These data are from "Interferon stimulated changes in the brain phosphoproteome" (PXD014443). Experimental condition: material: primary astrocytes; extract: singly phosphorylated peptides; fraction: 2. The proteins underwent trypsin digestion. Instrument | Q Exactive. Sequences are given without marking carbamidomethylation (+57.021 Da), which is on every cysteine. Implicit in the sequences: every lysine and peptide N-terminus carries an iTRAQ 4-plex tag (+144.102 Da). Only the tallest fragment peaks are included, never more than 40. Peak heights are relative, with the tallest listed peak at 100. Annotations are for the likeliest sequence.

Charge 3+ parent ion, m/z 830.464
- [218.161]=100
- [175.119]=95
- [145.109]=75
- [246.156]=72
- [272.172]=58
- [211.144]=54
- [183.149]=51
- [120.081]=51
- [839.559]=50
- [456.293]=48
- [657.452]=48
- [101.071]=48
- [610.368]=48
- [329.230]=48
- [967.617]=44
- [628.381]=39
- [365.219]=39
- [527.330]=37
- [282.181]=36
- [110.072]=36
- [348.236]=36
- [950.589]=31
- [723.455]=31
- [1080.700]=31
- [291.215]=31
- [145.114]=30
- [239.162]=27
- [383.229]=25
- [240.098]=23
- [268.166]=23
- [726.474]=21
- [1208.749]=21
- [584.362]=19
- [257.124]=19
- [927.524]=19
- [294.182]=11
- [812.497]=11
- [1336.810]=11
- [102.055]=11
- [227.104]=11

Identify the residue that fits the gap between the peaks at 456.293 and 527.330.
gap=71.037; residue=alanine (A); residue mass=71.037

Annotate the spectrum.
218.161 = a(1), 175.119 = y(1), 145.109 = whole tag, 246.156 = b(1), 211.144 = int. PL, 183.149 = int. PL-CO, 839.559 = y(6)-H3PO4, 456.293 = b(3), 657.452 = y(4), 101.071 = imm. Q, 610.368 = b(5)-H2O, 329.230 = y(4)^2, 967.617 = y(7)-H3PO4, 628.381 = b(5), 527.330 = b(4), 282.181 = int. PLA, 723.455 = b(6)-H2O, 1080.700 = y(8)-H3PO4, 383.229 = int. PLAT, 726.474 = y(5)-H3PO4, 1208.749 = y(9)-H3PO4, 257.124 = int. QQ, 927.524 = b(8), 812.497 = b(7), 1336.810 = y(10)-H3PO4

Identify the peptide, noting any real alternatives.
- TPLATIADQQQLQLS(+79.97)PLKR - 0.99